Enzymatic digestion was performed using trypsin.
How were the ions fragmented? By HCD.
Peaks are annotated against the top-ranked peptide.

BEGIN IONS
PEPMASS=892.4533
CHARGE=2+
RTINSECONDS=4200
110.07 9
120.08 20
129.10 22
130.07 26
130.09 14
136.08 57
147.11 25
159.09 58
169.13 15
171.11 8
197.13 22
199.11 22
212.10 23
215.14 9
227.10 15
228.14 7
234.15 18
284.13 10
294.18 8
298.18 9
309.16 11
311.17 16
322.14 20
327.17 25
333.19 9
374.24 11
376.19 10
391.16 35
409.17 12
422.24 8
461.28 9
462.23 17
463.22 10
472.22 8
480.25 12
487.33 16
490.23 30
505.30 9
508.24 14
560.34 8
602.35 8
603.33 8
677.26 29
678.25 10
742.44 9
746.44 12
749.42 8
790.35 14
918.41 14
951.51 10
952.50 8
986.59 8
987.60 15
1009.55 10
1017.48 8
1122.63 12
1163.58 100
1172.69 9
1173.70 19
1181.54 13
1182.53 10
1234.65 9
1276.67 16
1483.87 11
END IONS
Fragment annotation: y1 (147.11); y3 (374.24); y4 (487.33); y5 (602.35); y6 (749.42); y8 (951.51); y10 (1163.58); y11 (1276.67); b3 (322.14); b4 (409.17); b5 (508.24); y1-H2O (129.10); y1-NH3 (130.09); b4-H2O (391.16); b5-H2O (490.23); b10-H2O (1017.48); a5 (480.25); int PDA (284.13); int FDI (376.19); imm F (120.08); imm Y (136.08)
Proposed sequence: TGYSVIPDAMFDIQVK
Chance of being right: 0.99
PTMs: none
Molecular formula: C81H126N18O25S
Calculated monoisotopic mass: 1782.8862 Da
Bonds covered: 10 of 15
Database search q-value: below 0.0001
Neutral mass: 1782.892 Da